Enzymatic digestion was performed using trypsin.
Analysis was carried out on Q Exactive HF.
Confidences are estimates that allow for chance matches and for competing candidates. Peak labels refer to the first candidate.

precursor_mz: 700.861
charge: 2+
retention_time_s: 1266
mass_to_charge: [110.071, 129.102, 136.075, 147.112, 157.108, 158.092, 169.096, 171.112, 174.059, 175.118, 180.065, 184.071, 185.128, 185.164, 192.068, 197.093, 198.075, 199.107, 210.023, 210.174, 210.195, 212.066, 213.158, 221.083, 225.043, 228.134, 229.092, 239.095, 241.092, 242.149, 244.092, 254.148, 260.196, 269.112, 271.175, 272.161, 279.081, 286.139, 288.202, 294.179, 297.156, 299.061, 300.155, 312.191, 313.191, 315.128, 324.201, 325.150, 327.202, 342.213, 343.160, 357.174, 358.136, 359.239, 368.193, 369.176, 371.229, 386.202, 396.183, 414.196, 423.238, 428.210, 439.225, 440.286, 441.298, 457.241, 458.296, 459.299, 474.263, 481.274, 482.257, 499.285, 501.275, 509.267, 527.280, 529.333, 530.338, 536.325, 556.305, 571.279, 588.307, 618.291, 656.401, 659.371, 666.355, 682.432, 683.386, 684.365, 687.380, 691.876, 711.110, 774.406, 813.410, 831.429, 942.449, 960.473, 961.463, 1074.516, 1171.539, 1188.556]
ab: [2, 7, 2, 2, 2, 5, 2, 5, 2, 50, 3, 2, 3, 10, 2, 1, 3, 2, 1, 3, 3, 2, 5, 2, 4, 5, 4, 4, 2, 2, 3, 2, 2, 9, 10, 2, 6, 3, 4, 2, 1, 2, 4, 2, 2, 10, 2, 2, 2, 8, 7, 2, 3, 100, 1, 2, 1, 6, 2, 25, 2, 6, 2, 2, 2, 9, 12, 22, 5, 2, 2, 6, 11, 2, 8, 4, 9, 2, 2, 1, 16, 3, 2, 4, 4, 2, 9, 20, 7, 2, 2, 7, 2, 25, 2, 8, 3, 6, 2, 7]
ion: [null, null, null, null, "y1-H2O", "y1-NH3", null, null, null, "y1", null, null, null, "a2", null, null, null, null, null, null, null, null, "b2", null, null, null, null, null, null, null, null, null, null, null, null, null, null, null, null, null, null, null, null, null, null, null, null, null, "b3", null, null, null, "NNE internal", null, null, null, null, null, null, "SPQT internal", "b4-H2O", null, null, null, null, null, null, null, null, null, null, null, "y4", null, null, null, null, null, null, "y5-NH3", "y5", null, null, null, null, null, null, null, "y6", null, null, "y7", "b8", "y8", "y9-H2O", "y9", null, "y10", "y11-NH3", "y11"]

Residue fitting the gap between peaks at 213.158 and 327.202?
Delta = 114.044; match: asparagine (N) (residue mass 114.043).

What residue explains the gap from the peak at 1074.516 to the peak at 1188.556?
The two peaks differ by 114.040; this matches asparagine (N), residue mass 114.043.

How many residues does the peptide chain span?
A total of 13 residues.

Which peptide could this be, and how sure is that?
VLNNEGSVSPQTR [0.99]